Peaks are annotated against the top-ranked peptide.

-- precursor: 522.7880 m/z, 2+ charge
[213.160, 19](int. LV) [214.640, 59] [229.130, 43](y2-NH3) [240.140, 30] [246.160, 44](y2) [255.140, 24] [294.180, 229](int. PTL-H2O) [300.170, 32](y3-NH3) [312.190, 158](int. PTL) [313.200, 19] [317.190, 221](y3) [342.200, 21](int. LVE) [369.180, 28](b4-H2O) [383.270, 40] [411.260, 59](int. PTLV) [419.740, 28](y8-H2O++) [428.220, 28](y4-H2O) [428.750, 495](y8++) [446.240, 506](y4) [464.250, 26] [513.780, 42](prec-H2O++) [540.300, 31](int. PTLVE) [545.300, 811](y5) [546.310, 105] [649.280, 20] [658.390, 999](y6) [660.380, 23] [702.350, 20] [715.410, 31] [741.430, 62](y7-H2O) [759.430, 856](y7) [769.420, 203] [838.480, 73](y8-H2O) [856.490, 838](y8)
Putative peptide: STPTLVEAAR
Confidence in the match: near certain, 99%
Modifications: none | Calculated monoisotopic mass: 1043.5611 Da | Mass error: +0.3 ppm | Intensity explained: 90% | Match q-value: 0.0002 | Organism: Rattus norvegicus | Peptide ends: one end was not made by the enzyme | Order taken from the database: S1-T2, A9-R10

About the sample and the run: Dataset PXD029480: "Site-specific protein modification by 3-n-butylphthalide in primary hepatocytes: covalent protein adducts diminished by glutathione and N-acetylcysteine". The sample was obtained from Rattus norvegicus. Digestion was done with trypsin. Recorded on Q Exactive HF-X.